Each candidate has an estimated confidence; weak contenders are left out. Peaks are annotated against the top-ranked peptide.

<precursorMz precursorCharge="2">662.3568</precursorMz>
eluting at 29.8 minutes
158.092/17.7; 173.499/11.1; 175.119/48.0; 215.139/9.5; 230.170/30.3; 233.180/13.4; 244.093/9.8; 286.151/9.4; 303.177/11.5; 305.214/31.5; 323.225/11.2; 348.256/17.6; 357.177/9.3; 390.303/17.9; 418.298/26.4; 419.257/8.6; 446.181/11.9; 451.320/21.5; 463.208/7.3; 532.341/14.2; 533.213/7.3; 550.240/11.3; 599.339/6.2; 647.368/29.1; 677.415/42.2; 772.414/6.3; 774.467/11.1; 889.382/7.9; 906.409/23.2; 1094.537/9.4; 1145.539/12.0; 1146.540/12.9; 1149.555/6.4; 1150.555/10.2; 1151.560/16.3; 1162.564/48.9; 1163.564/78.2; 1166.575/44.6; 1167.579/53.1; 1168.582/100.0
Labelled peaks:
175.12: y(1)
303.18: y(3)
463.21: y(4)
550.24: y(5)
906.41: y(8)
418.30: b(1)
532.34: b(2)
774.47: b(4)
158.09: y(1)-NH3
286.15: y(3)-NH3
446.18: y(4)-NH3
533.21: y(5)-NH3
889.38: y(8)-NH3
390.30: a(1)
357.18: NEI internal
305.21: whole tag
Top hit: [+304.2071]-INEISC[+57.0215]GAR
Confidence in the match: 99%
Modified residues: a TMTpro tag on the N-terminus and carbamidomethylation on C6 | Chemical formula: C48[13C]7H95N15[15N]2O18S | Precursor mass error: +4.0 ppm | Backbone bonds with an ion: 6 of 8

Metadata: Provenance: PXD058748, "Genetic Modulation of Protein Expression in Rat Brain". Sample species: Rattus norvegicus. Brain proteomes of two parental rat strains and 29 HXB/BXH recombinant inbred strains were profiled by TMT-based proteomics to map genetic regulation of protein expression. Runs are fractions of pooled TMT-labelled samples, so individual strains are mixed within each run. Digested with trypsin. MS instrument: Orbitrap Fusion | fragmentation: HCD.